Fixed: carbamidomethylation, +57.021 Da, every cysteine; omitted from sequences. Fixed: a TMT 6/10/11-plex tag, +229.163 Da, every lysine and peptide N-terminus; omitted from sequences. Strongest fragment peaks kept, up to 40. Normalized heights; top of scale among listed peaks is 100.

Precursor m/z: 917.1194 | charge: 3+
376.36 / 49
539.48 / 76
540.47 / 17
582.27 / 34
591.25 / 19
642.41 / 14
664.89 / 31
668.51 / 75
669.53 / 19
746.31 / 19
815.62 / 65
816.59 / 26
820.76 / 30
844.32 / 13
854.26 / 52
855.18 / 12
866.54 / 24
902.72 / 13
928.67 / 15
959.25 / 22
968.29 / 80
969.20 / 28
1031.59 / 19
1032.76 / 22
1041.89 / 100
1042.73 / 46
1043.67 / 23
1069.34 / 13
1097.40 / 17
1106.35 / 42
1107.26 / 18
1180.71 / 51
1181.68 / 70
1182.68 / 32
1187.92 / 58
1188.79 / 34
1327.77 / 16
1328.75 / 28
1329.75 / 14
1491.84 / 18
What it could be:
1. N[Deamidated]CTFIN[Deamidated]TVFYNTDLFEYK (prob. 0.95)
Theoretical neutral mass: 2748.3399 Da
Error: -1.3 ppm
Explained intensity: 74%
Cleavages seen: 10 of 17
Residues the ladder does not order: N1-I5, N6-V8, N11-T12
Interpreted peaks:
376.36: y1
539.48: y2
540.47: y2+i
664.89: b9^2
668.51: y3
669.53: y3+i
746.31: b10^2
815.62: y4
816.59: y4+i
854.26: b12^2
866.54: b5
902.72: b13-18^2
928.67: y5
959.25: b14-18^2
968.29: b14^2
1032.76: b15-18^2
1041.89: b15^2
1043.67: y6
1097.40: b16-18^2
1106.35: b16^2
1181.68: b8
1182.68: b8+i
1187.92: b17^2
1328.75: b9
1329.75: b9+i
1491.84: b10

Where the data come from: Sample conditions: organism: Mus musculus; material: cerebral cortex; time: adult; extract: N-glycopeptides (HILIC and multi-lectin enrichment, PNGase F deglycosylated); fraction: 11. Peptides were produced with trypsin as the protease. These are CID spectra acquired on Orbitrap Fusion Lumos. Fragments were measured at unit resolution, so match them within 0.5 m/z.